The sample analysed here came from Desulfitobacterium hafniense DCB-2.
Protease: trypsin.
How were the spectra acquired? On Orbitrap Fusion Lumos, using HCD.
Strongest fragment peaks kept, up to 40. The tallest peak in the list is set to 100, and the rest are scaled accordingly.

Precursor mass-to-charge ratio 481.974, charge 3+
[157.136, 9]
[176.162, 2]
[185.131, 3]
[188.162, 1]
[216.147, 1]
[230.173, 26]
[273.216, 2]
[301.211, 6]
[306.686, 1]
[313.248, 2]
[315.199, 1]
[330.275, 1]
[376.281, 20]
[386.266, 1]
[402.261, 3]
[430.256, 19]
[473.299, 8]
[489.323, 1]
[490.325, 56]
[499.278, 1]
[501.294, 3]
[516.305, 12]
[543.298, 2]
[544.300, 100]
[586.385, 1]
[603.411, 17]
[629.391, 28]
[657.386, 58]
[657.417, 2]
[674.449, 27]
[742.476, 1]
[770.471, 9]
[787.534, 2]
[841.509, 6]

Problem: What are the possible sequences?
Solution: [TMT6plex]-AENIIAINK[TMT6plex] [99%]

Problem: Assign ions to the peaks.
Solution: 544.300 -> b(3), 657.386 -> b(4), 490.325 -> y(2), 629.391 -> a(4), 674.449 -> y(4), 230.173 -> whole tag, 376.281 -> y(1), 430.256 -> b(2), 603.411 -> y(3), 516.305 -> a(3), 157.136 -> int(IA-CO), 770.471 -> b(5), 473.299 -> y(2)-NH3, 841.509 -> b(6), 301.211 -> b(1), 185.131 -> int(IA), 402.261 -> a(2), 273.216 -> a(1), 657.417 -> y(4)-NH3, 787.534 -> y(5), 742.476 -> a(5), 586.385 -> y(3)-NH3